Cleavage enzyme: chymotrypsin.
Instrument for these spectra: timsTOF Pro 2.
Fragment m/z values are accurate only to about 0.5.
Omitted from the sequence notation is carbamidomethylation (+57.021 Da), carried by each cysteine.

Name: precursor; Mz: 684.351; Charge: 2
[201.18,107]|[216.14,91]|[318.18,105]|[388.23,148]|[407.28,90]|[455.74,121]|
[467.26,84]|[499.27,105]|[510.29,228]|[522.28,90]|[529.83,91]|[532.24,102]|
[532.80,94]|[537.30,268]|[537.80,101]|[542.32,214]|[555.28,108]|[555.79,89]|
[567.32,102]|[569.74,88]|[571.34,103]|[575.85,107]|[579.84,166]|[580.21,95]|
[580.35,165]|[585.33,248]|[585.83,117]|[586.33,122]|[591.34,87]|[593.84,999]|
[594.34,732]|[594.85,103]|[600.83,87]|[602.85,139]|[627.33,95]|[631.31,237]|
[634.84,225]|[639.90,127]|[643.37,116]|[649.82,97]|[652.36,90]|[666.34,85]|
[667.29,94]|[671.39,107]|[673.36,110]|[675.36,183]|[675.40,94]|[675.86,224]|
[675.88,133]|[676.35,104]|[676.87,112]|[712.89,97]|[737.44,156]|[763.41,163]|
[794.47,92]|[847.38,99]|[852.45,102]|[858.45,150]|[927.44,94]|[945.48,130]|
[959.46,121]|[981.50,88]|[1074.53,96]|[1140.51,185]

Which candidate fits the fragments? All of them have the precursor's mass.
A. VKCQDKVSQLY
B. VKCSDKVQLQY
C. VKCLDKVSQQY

Choice A, VKCQDKVSQLY. b and y ion matches: 11 for A, 6 for B and 5 for C.

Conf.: almost certain, 99%
Ions assigned: b3 = 388.23, b4-NH3 = 499.27, y4 = 510.29, y5-H2O = 591.34, b10 2+ = 593.84, b5 = 631.31, y10 2+ = 634.84, prec-H2O 2+ = 675.36, y6 = 737.44, y7 = 852.45, b7 = 858.45, b8-H2O = 927.44, b8 = 945.48, y9 = 1140.51